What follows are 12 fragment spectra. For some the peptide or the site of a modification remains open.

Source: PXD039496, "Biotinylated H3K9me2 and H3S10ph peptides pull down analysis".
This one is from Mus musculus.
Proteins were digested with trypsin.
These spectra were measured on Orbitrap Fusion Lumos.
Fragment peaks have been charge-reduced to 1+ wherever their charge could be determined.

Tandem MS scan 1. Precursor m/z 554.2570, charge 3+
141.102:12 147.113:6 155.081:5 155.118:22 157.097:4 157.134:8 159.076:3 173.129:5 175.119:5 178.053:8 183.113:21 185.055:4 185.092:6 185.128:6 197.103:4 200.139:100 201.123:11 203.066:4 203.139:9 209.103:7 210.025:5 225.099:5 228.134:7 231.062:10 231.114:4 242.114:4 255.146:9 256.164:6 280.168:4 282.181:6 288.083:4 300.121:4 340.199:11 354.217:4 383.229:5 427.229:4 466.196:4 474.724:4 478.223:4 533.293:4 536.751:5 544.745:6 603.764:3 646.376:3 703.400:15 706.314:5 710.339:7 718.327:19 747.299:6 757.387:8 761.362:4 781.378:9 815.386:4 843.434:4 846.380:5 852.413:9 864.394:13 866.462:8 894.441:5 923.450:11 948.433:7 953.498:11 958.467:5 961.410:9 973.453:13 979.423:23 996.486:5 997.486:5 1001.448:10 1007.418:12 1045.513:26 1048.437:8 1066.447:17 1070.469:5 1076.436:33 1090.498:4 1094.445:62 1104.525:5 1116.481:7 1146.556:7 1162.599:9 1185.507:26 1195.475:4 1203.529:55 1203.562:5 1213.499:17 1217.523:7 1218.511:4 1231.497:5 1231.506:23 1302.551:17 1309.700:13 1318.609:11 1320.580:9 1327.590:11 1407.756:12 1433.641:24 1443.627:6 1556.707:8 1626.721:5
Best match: NIDDGTSDRPYSHAL, probability 98%
Mods: none
Calculated mass: 1659.7489 Da
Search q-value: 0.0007
Ion assignments: 203.139 = y2, 340.199 = y3, 427.229 = y4, 843.434 = y7, 958.467 = y8, 1045.513 = y9, 1146.556 = y10, 1203.562 = y11, 1318.609 = y12, 1433.641 = y13, 228.134 = b2, 185.128 = y2-H2O, 1217.523 = b11-NH3, 200.139 = a2, 288.083 = int DDG

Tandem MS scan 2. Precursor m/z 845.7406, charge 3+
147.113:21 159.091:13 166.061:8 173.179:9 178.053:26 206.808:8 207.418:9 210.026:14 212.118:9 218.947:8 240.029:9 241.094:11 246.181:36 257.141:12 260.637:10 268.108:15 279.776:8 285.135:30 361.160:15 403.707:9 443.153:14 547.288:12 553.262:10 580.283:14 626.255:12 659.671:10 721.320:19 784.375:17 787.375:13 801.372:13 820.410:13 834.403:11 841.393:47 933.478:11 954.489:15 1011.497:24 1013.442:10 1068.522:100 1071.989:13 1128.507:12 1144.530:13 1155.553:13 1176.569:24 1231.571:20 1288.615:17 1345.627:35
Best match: FHGNQHLISGAEDGHIC[Carbamidomethyl]IWDVK picked at isotope +2, probability 90%
Mods: carbamidomethylation on C17
Calculated mass: 2532.1968 Da
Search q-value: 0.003
Ion assignments: 147.113 = y1, 246.181 = y2, 547.288 = y4, 820.410 = y6, 933.478 = y7, 285.135 = b2, 721.320 = b6, 361.160 = b6 2+, 834.403 = b7, 1144.530 = b20 2+, 841.393 = y15-H2O 2+, 257.141 = a2, 159.091 = immonium W

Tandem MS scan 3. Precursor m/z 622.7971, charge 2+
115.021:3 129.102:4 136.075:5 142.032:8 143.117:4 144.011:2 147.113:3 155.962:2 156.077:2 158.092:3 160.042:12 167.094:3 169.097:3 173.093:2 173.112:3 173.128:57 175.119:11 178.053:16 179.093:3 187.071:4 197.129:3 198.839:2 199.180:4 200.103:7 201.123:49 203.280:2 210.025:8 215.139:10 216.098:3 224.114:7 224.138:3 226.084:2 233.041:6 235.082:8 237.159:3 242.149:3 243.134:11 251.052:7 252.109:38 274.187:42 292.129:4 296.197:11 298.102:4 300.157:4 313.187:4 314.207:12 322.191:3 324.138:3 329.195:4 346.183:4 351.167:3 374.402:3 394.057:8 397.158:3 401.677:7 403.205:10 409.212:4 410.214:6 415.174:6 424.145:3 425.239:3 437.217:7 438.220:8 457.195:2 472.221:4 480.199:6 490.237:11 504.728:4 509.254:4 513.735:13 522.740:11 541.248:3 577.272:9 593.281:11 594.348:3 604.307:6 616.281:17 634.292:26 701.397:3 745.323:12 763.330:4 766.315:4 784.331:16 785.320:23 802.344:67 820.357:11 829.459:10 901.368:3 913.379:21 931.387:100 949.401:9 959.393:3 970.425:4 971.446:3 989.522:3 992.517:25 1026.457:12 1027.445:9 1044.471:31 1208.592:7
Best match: SLLEGE[Dehydrated]GSSGGGGR, probability 70% or SLLEGEGS[Dehydrated]SGGGGR, probability 15%
The doubt is over which residue is modified.
Ion assignments for the first candidate: 175.119 = y1, 346.183 = y4, 403.205 = y5, 490.237 = y6, 577.272 = y7, 634.292 = y8, 745.323 = y9, 802.344 = y10, 401.677 = y10 2+, 931.387 = y11, 1044.471 = y12, 522.740 = y12 2+, 201.123 = b2, 314.207 = b3, 158.092 = y1-NH3, 616.281 = y8-H2O, 784.331 = y10-H2O, 785.320 = y10-NH3, 913.379 = y11-H2O, 457.195 = y11-H2O 2+, 1026.457 = y12-H2O, 1027.445 = y12-NH3, 513.735 = y12-H2O 2+, 296.197 = b3-H2O, 425.239 = b4-H2O, 173.128 = a2, 187.071 = int EG, 215.139 = int LE-CO, 226.084 = int GE[Dehydrated]G, 243.134 = int LE, 298.102 = int EGE[Dehydrated], 300.157 = int LEG

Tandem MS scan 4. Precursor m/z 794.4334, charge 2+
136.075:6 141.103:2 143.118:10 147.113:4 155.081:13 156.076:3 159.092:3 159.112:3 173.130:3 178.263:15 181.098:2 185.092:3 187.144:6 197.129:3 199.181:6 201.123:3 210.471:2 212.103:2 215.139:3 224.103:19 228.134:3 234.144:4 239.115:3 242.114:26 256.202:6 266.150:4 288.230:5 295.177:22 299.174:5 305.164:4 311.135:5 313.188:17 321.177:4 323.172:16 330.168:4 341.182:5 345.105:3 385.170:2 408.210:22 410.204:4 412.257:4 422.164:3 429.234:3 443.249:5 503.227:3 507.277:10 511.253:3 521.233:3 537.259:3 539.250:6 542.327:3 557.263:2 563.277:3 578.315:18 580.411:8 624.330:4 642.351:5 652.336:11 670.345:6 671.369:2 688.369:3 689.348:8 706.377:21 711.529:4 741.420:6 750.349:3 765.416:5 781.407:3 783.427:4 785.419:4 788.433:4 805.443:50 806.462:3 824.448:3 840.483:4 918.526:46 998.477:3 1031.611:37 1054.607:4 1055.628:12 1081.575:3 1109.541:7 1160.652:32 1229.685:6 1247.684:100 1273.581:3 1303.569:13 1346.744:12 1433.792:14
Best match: GPSVSELIVQAVSSSK, probability 99%
Mods: none
Calculated mass: 1586.8516 Da
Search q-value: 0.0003
Ion assignments: 147.113 = y1, 234.144 = y2, 321.177 = y3, 408.210 = y4, 507.277 = y5, 578.315 = y6, 706.377 = y7, 805.443 = y8, 918.526 = y9, 1031.611 = y10, 1160.652 = y11, 1247.684 = y12, 1346.744 = y13, 1433.792 = y14, 155.081 = b2, 242.114 = b3, 341.182 = b4, 670.345 = b7, 783.427 = b8, 688.369 = y7-H2O, 689.348 = y7-NH3, 1229.685 = y12-H2O, 224.103 = b3-H2O, 323.172 = b4-H2O, 410.204 = b5-H2O, 539.250 = b6-H2O, 652.336 = b7-H2O, 765.416 = b8-H2O, 313.188 = a4, 642.351 = a7, 185.092 = int PS, 228.134 = int VQ, 299.174 = int VQA, 330.168 = int SEL, 412.257 = int IVQA, 429.234 = int VSEL, 443.249 = int SELI

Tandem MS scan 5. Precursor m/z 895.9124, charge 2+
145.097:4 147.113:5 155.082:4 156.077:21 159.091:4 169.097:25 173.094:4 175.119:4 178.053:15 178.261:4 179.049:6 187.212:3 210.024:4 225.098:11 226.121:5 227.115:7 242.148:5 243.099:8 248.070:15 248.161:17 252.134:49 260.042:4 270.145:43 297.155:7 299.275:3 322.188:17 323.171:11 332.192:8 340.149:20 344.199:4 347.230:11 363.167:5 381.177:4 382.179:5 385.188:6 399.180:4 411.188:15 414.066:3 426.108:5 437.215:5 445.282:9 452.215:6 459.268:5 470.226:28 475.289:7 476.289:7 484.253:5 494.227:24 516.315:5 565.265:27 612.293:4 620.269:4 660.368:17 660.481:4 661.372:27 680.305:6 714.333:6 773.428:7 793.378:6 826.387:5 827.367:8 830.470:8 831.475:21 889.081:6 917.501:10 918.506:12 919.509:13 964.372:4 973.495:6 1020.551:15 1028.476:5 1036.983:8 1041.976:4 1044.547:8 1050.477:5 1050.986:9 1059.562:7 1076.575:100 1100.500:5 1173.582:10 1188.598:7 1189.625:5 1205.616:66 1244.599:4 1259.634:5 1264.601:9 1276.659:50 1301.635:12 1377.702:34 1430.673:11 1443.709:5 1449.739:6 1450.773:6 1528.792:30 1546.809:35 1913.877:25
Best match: SC[Carbamidomethyl]LEGAEAEEQAALGQK, probability 90%
Mods: carbamidomethylation on C2
Calculated mass: 1789.8152 Da
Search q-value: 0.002
Ion assignments: 147.113 = y1, 332.192 = y3, 445.282 = y4, 516.315 = y5, 973.495 = y9, 1044.547 = y10, 1173.582 = y11, 1244.599 = y12, 1301.635 = y13, 1430.673 = y14, 248.070 = b2

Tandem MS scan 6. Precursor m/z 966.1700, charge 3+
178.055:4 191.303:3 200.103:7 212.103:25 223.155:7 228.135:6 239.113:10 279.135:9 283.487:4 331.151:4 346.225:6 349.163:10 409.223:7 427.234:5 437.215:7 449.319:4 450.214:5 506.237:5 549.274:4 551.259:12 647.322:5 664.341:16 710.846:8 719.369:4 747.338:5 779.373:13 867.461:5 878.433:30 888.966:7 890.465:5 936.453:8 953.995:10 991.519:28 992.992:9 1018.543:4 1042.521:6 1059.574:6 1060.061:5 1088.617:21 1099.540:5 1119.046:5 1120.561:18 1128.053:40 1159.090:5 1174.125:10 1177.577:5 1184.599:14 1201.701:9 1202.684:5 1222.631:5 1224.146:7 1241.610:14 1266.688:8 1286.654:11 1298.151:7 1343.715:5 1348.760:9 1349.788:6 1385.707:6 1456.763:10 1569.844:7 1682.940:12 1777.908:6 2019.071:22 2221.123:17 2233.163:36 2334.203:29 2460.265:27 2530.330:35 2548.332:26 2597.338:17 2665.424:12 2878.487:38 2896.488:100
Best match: LGEHNINVLEGNEQFIDAAN[Ammonia-loss]IIKHPK, probability 15% or LGEHNINVLEGN[Ammonia-loss]EQFIDAANIIKHPK, probability 10% or LGEHNINVLEGNEQ[Ammonia-loss]FIDAANIIKHPK, probability 5%
The doubt is over which residue is modified.
Ion assignments for the first candidate: 1202.684 = y11, 1777.908 = y16, 953.995 = y17 2+, 1060.061 = y19 2+, 2233.163 = y20, 2460.265 = y22, 2597.338 = y23, 437.215 = b4, 551.259 = b5, 664.341 = b6, 647.322 = b6-NH3, 2896.488 = precursor

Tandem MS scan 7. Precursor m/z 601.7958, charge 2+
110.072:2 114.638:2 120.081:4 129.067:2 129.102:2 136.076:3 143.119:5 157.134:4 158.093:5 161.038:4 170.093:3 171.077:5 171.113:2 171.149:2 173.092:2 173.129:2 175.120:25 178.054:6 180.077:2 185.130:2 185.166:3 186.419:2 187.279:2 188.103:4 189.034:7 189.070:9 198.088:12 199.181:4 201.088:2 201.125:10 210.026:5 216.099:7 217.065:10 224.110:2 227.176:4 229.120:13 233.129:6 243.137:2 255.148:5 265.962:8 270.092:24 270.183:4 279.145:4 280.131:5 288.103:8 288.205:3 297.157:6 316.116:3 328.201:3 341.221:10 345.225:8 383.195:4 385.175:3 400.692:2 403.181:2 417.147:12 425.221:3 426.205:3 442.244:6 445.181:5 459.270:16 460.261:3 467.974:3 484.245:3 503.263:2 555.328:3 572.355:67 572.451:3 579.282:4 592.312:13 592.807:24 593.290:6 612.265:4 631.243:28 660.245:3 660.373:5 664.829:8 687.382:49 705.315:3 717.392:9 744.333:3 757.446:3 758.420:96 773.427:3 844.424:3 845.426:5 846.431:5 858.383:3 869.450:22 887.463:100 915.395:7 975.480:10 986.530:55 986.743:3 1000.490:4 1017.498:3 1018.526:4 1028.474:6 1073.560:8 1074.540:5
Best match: M[Oxidation]S[Dehydrated]VEADINGLR, probability 90%
Mods: oxidation on M1 and dehydration on S2
Calculated mass: 1201.5761 Da
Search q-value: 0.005
Ion assignments: 175.120 = y1, 288.205 = y2, 345.225 = y3, 459.270 = y4, 572.355 = y5, 687.382 = y6, 758.420 = y7, 887.463 = y8, 986.530 = y9, 217.065 = b2, 445.181 = b4, 631.243 = b6, 744.333 = b7, 915.395 = b9, 1028.474 = b10, 158.093 = y1-NH3, 328.201 = y3-NH3, 442.244 = y4-NH3, 555.328 = y5-NH3, 869.450 = y8-H2O, 189.070 = a2, 593.290 = precursor-NH3 2+, 143.119 = int GL-CO, 171.113 = int GL, 173.092 = int EA-CO, 201.088 = int EA, 201.125 = int VE-CO, 229.120 = int VE, 316.116 = int EAD

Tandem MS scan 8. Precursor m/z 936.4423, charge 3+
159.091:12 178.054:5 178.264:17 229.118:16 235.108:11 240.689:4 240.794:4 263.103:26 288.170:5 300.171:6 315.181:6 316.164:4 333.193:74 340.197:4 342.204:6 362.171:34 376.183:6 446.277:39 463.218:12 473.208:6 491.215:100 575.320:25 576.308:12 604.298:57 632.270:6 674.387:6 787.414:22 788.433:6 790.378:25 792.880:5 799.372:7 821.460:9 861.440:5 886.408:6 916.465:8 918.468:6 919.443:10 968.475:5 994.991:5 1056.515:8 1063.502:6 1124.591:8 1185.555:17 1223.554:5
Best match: AYH[Carbamidomethyl]EQLSVAEITNAC[Carbamidomethyl]FEPANQMVK, probability 25% or AYHE[Carbamidomethyl]QLSVAEITNAC[Carbamidomethyl]FEPANQMVK, probability 10%
The doubt is over which residue is modified.
Ion assignments for the first candidate: 787.414 = y7, 916.465 = y8, 1223.554 = y10, 235.108 = b2, 799.372 = b6, 886.408 = b7, 1056.515 = b9, 1185.555 = b10, 792.880 = b14 2+

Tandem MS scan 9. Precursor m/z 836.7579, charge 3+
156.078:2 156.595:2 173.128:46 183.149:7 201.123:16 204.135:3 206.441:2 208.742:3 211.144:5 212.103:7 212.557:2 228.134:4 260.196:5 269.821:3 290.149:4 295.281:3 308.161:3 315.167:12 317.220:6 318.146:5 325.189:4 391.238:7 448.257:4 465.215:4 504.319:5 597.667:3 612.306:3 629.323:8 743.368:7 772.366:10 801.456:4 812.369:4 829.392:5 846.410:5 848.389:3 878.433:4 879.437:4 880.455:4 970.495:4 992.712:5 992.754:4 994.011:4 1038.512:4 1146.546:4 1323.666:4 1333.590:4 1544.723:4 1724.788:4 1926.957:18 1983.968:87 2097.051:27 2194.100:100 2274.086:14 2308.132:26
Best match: SINPLGGFVHYGE[Carbamidomethyl]VTNDFIMLK, probability 25%
Ion assignments: 260.196 = y2, 391.238 = y3, 504.319 = y4, 880.455 = y7, 1323.666 = y11, 1926.957 = y16, 1983.968 = y17, 2097.051 = y18, 2194.100 = y19, 2308.132 = y20, 201.123 = b2, 315.167 = b3, 173.128 = a2, 183.149 = int PL-CO, 211.144 = int PL, 212.103 = int NP, 228.134 = int IN, 325.189 = int INP

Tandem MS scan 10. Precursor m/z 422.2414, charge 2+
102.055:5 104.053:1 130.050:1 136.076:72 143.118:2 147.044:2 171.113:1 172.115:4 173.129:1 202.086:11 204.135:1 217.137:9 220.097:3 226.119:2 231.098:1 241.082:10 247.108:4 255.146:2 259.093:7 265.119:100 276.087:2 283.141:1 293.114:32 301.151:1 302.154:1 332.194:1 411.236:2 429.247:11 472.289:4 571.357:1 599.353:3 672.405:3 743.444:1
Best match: MIGLPGAGK, probability 85%
Mods: none
Calculated mass: 842.4684 Da
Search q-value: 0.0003
Ion assignments: 204.135 = y2, 332.194 = y4, 429.247 = y5, 599.353 = y7, 302.154 = b3, 217.137 = a2, 104.053 = immonium M

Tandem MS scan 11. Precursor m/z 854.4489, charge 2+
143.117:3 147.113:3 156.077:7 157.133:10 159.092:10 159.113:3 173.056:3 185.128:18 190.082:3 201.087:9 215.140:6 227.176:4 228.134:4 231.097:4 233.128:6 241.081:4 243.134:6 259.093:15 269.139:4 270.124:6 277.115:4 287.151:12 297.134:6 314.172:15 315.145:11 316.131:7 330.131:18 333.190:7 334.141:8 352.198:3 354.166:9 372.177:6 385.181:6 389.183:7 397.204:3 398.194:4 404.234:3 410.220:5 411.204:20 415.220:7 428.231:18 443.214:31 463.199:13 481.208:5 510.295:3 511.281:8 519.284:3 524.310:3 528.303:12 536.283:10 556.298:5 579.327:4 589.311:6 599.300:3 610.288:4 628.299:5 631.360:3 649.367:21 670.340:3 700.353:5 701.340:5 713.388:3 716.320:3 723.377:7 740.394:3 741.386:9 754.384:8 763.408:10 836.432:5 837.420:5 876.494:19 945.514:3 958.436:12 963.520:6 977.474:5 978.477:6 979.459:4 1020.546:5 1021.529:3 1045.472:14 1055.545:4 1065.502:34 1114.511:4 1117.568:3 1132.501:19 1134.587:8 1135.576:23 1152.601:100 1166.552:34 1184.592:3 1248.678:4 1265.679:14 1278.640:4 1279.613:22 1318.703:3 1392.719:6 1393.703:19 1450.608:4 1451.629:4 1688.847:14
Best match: LAEELPSLTHLNLSGN, probability 99%
Mods: none
Calculated mass: 1706.8839 Da
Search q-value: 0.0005
Ion assignments: 190.082 = y2, 277.115 = y3, 754.384 = y7, 1055.545 = y10, 1152.601 = y11, 1265.679 = y12, 185.128 = b2, 314.172 = b3, 443.214 = b4, 556.298 = b5, 1318.703 = b12, 173.056 = y2-NH3, 837.420 = y8-H2O, 1134.587 = y11-H2O, 1135.576 = y11-NH3, 157.133 = a2, 415.220 = a4, 528.303 = a5, 330.131 = int AEE, 352.198 = int LTH, 354.166 = int EEL-H2O, 372.177 = int EEL, 536.283 = int PSLTH, 649.367 = int PSLTHL

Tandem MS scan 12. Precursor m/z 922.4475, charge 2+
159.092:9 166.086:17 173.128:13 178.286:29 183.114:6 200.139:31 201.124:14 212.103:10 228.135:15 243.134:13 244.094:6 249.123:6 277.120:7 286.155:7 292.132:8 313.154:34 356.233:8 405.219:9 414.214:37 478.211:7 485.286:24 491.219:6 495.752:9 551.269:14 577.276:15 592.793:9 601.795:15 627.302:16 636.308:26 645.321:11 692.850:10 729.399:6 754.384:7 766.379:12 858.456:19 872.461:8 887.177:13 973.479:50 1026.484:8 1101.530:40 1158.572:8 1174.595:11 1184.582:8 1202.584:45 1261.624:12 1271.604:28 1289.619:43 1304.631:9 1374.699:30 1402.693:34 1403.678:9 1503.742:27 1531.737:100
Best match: NITRPFEDQTSLEFF, probability 99%
Mods: none
Calculated mass: 1842.8788 Da
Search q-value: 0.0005
Ion assignments: 166.086 = y1, 313.154 = y2, 228.135 = b2, 485.286 = b4, 729.399 = b6, 858.456 = b7, 973.479 = b8, 1101.530 = b9, 551.269 = b9 2+, 1202.584 = b10, 601.795 = b10 2+, 1289.619 = b11, 645.321 = b11 2+, 1402.693 = b12, 1531.737 = b13, 766.379 = b13 2+, 1184.582 = b10-H2O, 592.793 = b10-H2O 2+, 1271.604 = b11-H2O, 636.308 = b11-H2O 2+, 692.850 = b12-H2O 2+, 200.139 = a2, 1174.595 = a10, 1261.624 = a11, 1374.699 = a12, 1503.742 = a13, 173.128 = int SL-CO, 183.114 = int SL-H2O, 201.124 = int SL, 243.134 = int LE, 244.094 = int DQ, 249.123 = int FE-CO, 277.120 = int FE